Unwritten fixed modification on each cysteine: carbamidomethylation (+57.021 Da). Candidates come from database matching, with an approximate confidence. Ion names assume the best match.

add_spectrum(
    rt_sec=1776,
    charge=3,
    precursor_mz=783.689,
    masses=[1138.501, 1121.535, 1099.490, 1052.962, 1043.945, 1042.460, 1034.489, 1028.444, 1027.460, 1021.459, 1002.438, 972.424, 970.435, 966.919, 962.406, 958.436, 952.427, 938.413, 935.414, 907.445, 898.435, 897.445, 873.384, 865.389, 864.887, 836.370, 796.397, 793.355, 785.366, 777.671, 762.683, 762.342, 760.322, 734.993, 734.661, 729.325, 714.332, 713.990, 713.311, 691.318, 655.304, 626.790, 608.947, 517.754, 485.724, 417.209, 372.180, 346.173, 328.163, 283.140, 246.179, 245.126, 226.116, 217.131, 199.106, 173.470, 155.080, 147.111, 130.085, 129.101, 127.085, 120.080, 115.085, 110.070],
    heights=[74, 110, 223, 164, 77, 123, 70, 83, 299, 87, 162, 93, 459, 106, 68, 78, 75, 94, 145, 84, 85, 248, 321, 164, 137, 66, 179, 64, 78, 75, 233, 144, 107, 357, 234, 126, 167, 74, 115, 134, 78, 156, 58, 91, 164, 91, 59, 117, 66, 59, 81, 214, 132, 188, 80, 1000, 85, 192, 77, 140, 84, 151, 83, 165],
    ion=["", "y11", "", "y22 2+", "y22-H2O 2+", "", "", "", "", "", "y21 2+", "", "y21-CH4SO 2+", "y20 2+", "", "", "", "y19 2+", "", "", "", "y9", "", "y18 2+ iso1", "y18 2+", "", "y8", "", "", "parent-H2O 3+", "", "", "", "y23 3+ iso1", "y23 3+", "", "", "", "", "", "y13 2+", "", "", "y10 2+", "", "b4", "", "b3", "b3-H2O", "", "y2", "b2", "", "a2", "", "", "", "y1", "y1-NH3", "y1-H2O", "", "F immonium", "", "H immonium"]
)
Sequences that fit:
1. FPTAGM(+15.99)GSTSSSTSHTSSSTSTVK, probability 99%
PTMs: oxidation on M6
Elemental formula: C94H153N27O41S
Calculated mass: 2348.0438 Da
Bond coverage: 13 of 23
From protein: Fibrinogen alpha chain (H4Q32_005523, A0ABQ8N0W6)
Protein positions: 273-296
Taxon: Labeo rohita
Observed mass: 2348.045 Da

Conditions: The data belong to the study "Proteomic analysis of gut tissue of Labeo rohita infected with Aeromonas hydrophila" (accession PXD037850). Taxon: Labeo rohita. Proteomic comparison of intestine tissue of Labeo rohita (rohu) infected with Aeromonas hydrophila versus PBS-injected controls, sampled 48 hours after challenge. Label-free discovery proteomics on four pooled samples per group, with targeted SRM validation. Experimental condition: material: intestine tissue; treatment: vehicle (PBS injection); time: 48 hours post infection. Protein cleavage by trypsin. Which instrument and fragmentation? Orbitrap Fusion and HCD.